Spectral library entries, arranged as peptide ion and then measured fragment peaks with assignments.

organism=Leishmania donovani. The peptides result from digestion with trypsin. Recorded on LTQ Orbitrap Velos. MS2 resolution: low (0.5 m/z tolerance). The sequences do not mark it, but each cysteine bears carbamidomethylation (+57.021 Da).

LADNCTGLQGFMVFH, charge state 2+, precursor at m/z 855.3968
285.21;8 [y2-H2O]
303.09;13 [y2]
338.23;4
367.10;6
369.27;3
371.18;7
373.01;4
402.30;23 [y3]
414.31;6 [b4]
436.26;3
438.38;6
447.28;3
455.31;3
466.45;10
479.27;3
483.31;3
491.17;3
503.39;3
504.20;5
515.35;5 [y4-H2O]
518.31;3 [y9^2+]
529.28;10
531.25;3
533.25;30 [y4]
537.39;4
539.31;4
545.37;4
546.33;6 [a5]
549.35;4
556.30;4 [b5-H2O]
557.29;5 [b5-NH3]
566.24;3
567.31;5
571.34;3
574.41;4 [b5]
612.16;4
622.38;4
626.30;3
657.35;4 [b6-H2O]
676.57;3
680.36;16 [y5]
685.41;5
692.41;10
695.35;8
697.40;11
701.49;4
712.06;4
715.40;4 [b7-NH3]
719.38;18 [y6-H2O]
723.26;4
731.41;6
737.29;100 [y6]
756.40;4
793.24;3
810.33;8
812.33;3
825.40;4
828.37;7 [b8-NH3]
862.53;5
865.41;7 [y7]
880.47;4
920.41;3
938.43;10
943.54;5
945.48;4 [a9]
955.52;5 [b9-H2O]
956.54;14 [b9-NH3]
973.53;8 [b9]
978.56;23 [y8]
992.48;6
1013.65;3
1018.46;11 [y9-NH3]
1031.43;4
1035.47;69 [y9]
1108.54;3
1118.75;8
1136.50;55 [y10]
1143.65;3
1159.65;6 [b11-H2O]
1160.60;13 [b11-NH3]
1177.57;10 [b11]
1187.63;12
1199.52;4
1205.53;3
1206.34;3
1260.66;4
1274.52;3
1290.60;4 [b12-H2O]
1291.36;3
1292.64;9
1296.63;14 [y11]
1308.67;8 [b12]
1309.48;3 [b12 isotope]
1372.84;3
1390.37;7
1407.68;11 [b13]
1411.72;5
1525.66;6 [y13]
1554.76;9 [b14]
1608.80;4
Confidence in the match: very high, 99%

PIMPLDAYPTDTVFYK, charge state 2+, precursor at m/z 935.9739
313.09;3
326.05;13
331.13;7
342.11;19 [b3]
350.15;2
371.06;3
397.21;5
411.07;3
439.16;3
446.19;2
457.14;16 [y3]
485.42;2
509.98;3
511.20;3
524.24;4 [a5]
528.28;6
530.28;3
532.23;7
536.28;3
552.39;3 [b5]
560.22;8
576.22;6
609.43;2
621.30;7
646.32;3
649.24;8 [b6-H2O]
653.17;2
657.33;11 [y5]
662.41;6
665.21;3
667.35;10 [b6]
670.33;2
686.46;3
691.34;7
698.40;2
709.45;3
713.34;2
720.40;3 [b7-H2O]
734.10;2
738.35;8 [b7]
753.34;3
759.33;2
765.58;2
772.35;2 [y6]
774.26;2
785.37;3
788.35;2
790.30;2
803.31;2
805.24;4
812.49;9
820.43;3
825.35;3
831.77;2
857.99;4
864.40;3
871.70;2
873.47;11 [y7]
892.34;2
901.43;18 [b8]
905.90;5
952.43;5 [y8-H2O]
963.50;5
969.84;4
970.47;93 [y8]
993.25;4
1004.42;4
1022.53;5
1024.43;3
1026.63;3
1051.61;3
1105.44;3
1133.46;37 [y9]
1136.38;2
1138.48;2
1151.27;2
1156.48;4
1172.09;2
1180.27;2
1185.59;3
1189.68;3
1204.57;38 [y10]
1206.34;2
1214.62;5 [b11]
1248.19;2
1255.77;3
1286.53;2
1297.63;2 [b12-H2O]
1310.69;2
1319.53;23 [y11]
1334.59;4
1341.89;2
1366.64;2
1386.64;2 [a13]
1402.65;2
1414.70;6
1432.72;6 [y12]
1464.63;3
1529.66;100 [y13]
1660.81;12 [y14]
Confidence in the match: very high, 99%

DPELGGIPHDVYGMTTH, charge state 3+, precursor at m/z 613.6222
186.16;5
195.08;15 [b2-H2O]
196.10;7
197.07;5
199.99;7
201.09;6
208.02;5
213.08;24 [b2]
215.16;5
217.16;6
227.15;16
235.15;8
243.21;12
245.11;7
257.20;7 [y2]
268.18;9
276.08;7
283.15;5
313.36;5
324.11;10 [b3-H2O]
325.16;6
339.14;7
340.22;6
341.52;5
342.19;100 [b3]
365.25;5
369.24;10
385.23;7
388.33;5
412.07;5
419.23;6
421.25;5
424.47;14 [y11^3+]
427.27;32 [a4]
437.15;6
439.22;9
443.25;7
446.45;6
449.32;5
455.27;55 [b4]
464.31;7
466.31;5
467.27;6
476.39;5
482.30;6
484.20;6
490.29;6
493.29;7
500.51;10
512.29;25 [b5]
514.37;7
525.51;5
545.65;5
546.33;20 [y5]
559.83;7
565.75;6 [b11^2+]
569.47;17 [y16-H2O^3+ or b6]
575.42;5
577.27;12
579.36;21 [y10^2+]
586.30;5
629.98;6
635.66;6
654.30;7
664.61;14 [y12^2+]
676.45;5
682.37;11 [b7]
683.48;17
691.25;7 [y6-H2O]
693.18;50 [y13^2+]
693.90;9
697.16;8
709.35;32 [y6]
733.64;10
749.67;11 [y14^2+]
750.46;5
759.01;13
774.74;10
788.54;8
808.55;8 [y7]
809.33;6
821.42;5
827.39;6
838.44;9
840.51;11
845.58;9
852.56;8
903.24;7
919.59;5
923.46;10 [y8]
944.62;21
961.48;10
1000.58;8
1008.65;6
1018.56;7
1026.48;6
1060.36;6
1157.48;14 [y10]
1158.69;9
1628.56;12
Confidence in the match: very high, 99%